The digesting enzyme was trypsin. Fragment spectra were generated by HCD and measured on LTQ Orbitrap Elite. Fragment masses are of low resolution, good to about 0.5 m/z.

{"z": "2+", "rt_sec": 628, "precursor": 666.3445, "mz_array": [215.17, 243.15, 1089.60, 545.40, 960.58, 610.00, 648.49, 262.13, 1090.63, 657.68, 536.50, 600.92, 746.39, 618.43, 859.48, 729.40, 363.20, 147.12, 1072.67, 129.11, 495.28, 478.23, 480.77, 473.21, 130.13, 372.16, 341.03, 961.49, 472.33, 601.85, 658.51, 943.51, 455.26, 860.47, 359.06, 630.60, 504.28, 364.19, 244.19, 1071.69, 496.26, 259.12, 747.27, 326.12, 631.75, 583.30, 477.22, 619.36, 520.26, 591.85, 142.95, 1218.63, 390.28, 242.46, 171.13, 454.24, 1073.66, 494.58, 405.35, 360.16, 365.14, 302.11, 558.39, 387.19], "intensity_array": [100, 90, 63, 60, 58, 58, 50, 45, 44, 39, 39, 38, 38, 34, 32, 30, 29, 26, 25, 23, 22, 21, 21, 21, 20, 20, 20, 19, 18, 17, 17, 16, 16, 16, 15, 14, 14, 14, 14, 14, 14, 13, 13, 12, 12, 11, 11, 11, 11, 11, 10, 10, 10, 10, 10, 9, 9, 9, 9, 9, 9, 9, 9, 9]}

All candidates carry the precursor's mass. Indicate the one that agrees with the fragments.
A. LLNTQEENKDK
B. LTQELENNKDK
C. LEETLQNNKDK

C - LEETLQNNKDK. The b and y ions that match come to 8 for A, 12 for B and 16 for C.

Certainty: firm
Peak labels:
129.11  y1-18
147.12  y1
215.17  a2
243.15  b2
262.13  y2
372.16  b3
390.28  y3
455.26  b4-18
473.21  b4
480.77  y8(2+)
504.28  y4
545.40  y9(2+)
610.00  y10(2+)
618.43  y5
619.36  y5 M+1
657.68  p-18(2+)
729.40  y6-17
746.39  y6
747.27  y6 M+1
859.48  y7
860.47  y7 M+1
943.51  y8-17
960.58  y8
961.49  y8 M+1
1089.60  y9
1090.63  y9 M+1
1218.63  y10